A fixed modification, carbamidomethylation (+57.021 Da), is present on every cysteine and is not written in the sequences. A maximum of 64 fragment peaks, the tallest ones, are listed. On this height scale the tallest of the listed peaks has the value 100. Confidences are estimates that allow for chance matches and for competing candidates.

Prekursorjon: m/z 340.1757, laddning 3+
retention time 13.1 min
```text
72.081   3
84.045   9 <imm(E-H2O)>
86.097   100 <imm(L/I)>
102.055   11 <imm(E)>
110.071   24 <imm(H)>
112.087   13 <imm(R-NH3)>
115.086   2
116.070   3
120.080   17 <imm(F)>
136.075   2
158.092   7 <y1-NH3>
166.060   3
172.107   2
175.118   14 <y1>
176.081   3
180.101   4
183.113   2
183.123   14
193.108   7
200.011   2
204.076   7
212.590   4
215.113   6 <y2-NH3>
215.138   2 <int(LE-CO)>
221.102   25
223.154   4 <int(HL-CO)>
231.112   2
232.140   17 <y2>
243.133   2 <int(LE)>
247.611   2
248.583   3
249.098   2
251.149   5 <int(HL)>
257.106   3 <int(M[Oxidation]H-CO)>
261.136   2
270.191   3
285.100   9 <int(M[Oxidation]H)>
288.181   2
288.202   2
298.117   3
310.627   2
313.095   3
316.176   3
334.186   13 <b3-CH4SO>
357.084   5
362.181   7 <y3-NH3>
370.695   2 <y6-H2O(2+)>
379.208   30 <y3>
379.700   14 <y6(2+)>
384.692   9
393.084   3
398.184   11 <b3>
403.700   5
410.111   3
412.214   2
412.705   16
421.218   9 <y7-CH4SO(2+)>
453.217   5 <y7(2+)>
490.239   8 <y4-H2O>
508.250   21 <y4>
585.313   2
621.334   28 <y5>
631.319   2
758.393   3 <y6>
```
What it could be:
#1 LM[Oxidation]HLEFGR (99%)
Error: -1.3 ppm | Share of listed intensity explained: 71% | Observed mass: 1017.505 Da

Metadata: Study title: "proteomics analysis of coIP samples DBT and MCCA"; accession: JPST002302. This sample is of Mus musculus origin. Heart lysates in RIPA buffer immunoprecipitated with anti-DBT, anti-MCCA or IgG on protein G beads; tryptic peptides analysed label-free by nanoLC C18 on Q Exactive HF, positive ESI, data-dependent acquisition. The sample: genotype: wild type; treatment: anti-MCCA antibody pull-down. The digesting enzyme was trypsin. How were the ions fragmented? By HCD.